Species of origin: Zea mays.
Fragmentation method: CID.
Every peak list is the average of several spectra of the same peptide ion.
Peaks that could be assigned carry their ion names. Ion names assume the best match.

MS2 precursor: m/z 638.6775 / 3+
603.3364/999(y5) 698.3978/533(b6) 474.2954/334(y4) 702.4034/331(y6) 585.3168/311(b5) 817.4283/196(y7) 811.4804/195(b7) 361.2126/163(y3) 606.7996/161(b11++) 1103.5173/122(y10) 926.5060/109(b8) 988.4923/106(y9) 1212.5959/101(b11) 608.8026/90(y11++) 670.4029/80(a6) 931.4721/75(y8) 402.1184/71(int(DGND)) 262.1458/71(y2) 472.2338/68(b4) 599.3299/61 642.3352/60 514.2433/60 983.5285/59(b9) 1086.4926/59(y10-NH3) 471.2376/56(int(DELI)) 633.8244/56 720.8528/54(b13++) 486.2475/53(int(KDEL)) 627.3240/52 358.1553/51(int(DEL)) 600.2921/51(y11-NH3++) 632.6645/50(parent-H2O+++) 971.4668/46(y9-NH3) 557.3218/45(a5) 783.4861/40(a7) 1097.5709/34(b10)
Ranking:
1. VKDELILDGNDVELVSR | confident
Chemical formula: C82H140N22O30 | Intensity explained: 94% | Bond coverage: 12 of 16 | Stretches of unproven order: V1-E4, S16-R17